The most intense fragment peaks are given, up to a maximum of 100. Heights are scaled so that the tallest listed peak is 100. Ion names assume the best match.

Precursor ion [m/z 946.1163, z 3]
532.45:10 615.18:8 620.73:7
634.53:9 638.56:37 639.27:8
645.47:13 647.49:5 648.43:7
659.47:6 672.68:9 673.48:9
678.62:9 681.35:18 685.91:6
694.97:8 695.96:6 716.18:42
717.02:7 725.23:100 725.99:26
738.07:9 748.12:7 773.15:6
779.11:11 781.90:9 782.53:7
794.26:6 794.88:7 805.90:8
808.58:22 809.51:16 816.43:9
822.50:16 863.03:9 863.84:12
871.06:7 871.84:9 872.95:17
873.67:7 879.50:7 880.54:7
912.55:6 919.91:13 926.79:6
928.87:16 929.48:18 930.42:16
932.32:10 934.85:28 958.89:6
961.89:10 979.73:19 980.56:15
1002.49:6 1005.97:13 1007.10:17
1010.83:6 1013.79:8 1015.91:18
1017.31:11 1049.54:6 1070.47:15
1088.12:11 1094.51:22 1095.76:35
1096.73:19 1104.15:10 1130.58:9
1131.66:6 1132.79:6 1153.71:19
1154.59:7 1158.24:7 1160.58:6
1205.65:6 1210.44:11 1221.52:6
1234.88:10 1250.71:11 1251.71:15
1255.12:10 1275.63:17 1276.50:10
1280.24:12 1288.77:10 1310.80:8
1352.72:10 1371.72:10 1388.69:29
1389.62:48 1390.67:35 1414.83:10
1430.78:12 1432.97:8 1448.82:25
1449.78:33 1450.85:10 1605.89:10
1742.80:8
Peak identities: 532.45 [y5+]; 645.47 [y6+ +L]; 808.58 [y7+ +Y]; 879.50 [y8+ +A]; 1250.71 [y12+]; 1448.82 [y14+ +PT]; 725.23 [y14++]; 912.55 [y17++ +M(ox)DL]; 1160.58 [b10+]; 1275.63 [b11+ +D]; 638.56 [b11++]; 1388.69 [b12+ +L]; 694.97 [b12++]; 822.50 [b15++ +PTG]; 1742.80 [b16+ +V]; 871.84 [b16++]; 928.87 [b17++ +N]; 979.73 [b18++ +T]; 1210.44 [b22++]; 716.18 [y14-H2O++]; 681.35 [b6-H2O+]; 863.03 [b16-H2O++]; 1005.97 [y19++ or b19-H2O++]; 1276.50 [b11+ isotope]
Shortlist:
1) LMDMAHQEGM(ox)DLPTGVNTAYLNSIAK (low, 55%)
2) LM(ox)DMAHQEGMDLPTGVNTAYLNSIAK (very low, 30%)
3) LMDM(ox)AHQEGMDLPTGVNTAYLNSIAK (very low, 15%)

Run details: Species listed for the study: Bathymodiolus thermophilus and Bathymodiolus azoricus. Sample details: material: gill tissue. The protease here was trypsin. MS2 resolution: low (0.5 m/z tolerance).